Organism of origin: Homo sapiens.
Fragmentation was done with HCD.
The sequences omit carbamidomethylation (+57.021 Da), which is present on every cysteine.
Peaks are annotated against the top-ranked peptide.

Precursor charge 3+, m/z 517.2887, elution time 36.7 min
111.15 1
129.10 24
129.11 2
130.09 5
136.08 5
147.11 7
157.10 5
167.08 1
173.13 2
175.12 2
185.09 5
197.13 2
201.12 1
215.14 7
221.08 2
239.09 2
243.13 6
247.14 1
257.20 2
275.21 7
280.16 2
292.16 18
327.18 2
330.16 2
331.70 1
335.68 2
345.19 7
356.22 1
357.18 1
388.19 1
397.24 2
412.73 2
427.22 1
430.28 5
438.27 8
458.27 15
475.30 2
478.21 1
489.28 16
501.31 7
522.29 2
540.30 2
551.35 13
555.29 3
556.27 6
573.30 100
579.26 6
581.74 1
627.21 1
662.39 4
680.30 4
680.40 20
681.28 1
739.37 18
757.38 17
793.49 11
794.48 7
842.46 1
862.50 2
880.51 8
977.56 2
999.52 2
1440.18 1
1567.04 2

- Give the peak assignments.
  147.11 [y1], 275.21 [y2], 438.27 [y3], 551.35 [y4], 680.40 [y5], 397.24 [y6++], 880.51 [y7], 977.56 [y8], 489.28 [y8++], 345.19 [b3], 458.27 [b4], 573.30 [b5], 335.68 [b6++], 757.38 [b7], 999.52 [b9], 129.10 [y1-H2O], 130.09 [y1-NH3], 257.20 [y2-H2O], 662.39 [y5-H2O], 331.70 [y5-H2O++], 862.50 [y7-H2O], 327.18 [b3-H2O], 555.29 [b5-H2O], 556.27 [b5-NH3], 739.37 [b7-H2O], 427.22 [b8-NH3++], 430.28 [a4], 157.10 [internal PS-CO], 167.08 [internal PS-H2O], 173.13 [internal SL-CO], 185.09 [internal PS], 201.12 [internal SL], 215.14 [internal LE-CO], 243.13 [internal LE], 292.16 [internal YK], 330.16 [internal SLE], 356.22 [internal LEI], 540.30 [internal PSLEI], 136.08 [Imm-Y]

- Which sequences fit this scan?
  RTSLDPSLEIYKK (prob. 99%)

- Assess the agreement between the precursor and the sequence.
  Expected m/z 517.2910; deviation -4.4 ppm.

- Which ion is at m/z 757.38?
  The signal at m/z 757.38 is annotated b7: the first 7 residues (RTSLDPS), charge 1+.

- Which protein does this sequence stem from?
  Coiled-coil domain-containing protein 134 (CCDC134, Q9H6E4), residues 25 to 37.

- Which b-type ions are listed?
  b3, b4, b5, b6, b7 and b9.